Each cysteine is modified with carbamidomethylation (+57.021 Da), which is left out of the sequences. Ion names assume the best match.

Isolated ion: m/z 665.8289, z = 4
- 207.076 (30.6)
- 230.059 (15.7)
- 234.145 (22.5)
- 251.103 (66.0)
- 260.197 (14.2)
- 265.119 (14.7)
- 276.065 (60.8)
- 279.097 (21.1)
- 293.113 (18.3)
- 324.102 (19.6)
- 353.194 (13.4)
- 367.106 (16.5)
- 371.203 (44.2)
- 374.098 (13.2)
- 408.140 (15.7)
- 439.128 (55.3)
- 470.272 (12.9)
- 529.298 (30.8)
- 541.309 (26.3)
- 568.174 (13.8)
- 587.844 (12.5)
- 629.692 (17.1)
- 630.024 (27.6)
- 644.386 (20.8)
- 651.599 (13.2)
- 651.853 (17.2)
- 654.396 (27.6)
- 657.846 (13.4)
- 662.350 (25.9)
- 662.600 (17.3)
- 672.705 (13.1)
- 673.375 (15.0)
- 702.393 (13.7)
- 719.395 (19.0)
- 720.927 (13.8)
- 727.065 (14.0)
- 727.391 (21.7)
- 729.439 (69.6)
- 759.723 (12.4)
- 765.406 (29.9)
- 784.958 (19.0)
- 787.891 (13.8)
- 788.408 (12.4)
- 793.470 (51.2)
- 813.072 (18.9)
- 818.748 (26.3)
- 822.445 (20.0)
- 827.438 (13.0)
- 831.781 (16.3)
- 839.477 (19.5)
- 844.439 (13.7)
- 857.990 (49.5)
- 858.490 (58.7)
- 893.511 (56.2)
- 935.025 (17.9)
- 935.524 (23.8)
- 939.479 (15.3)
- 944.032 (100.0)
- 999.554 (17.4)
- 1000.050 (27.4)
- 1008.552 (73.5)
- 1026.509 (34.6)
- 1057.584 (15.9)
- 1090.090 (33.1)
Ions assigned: y2 234.145; y3 371.203; y4 470.272; y5 541.309; y6 654.396; y10++ 587.844; y11++ 644.386; y13++ 729.439; y14++ 793.470; y15++ 857.990; y16++ 893.511; y17++ 944.032; y17+++ 629.692; y18++ 1008.552; y18+++ 672.705; y19++ 1090.090; y19+++ 727.065; y20+++ 765.406; y21+++ 818.748; b1 207.076; b2 367.106; y3-H2O 353.194; y13-NH3++ 720.927; y14-NH3++ 784.958; y17-H2O++ 935.025; y17-NH3++ 935.524; y18-H2O++ 999.554; y18-NH3++ 1000.050; internal-DY-CO 251.103; internal-YE-CO 265.119; internal-CD 276.065; internal-DY 279.097; internal-YE 293.113; internal-DYE 408.140; internal-CDY 439.128; internal-CDYE 568.174; y17+++ M+1 630.024; y15++ M+1 858.490
Suggested sequence: [Carbamyl]-YCDYETAEQGLLNRHLLAVHSK, high
PTMs: carbamylation on the N-terminus; Chemical formula: C115H178N34O37S; Monoisotopic mass: 2659.2813 Da; Share of listed intensity explained: 73%; Backbone bonds with an ion: 16 of 21; Protein match: Zinc finger protein 711 (ZNF711, Q9Y462); Residues: 480-501; Precursor neutral mass: 2659.286 Da; Residues whose order the peaks leave open: G10-L11, N13-L16, S21-K22

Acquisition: The sample was prepared from Homo sapiens. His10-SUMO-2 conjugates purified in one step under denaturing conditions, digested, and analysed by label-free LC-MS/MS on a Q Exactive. Sample details: strain: U2OS; treatment: hydroxyurea; time: 2 h; extract: His10-SUMO-2 conjugate purification (denaturing). Proteolysis: trypsin. Tandem mass spectra were obtained by HCD.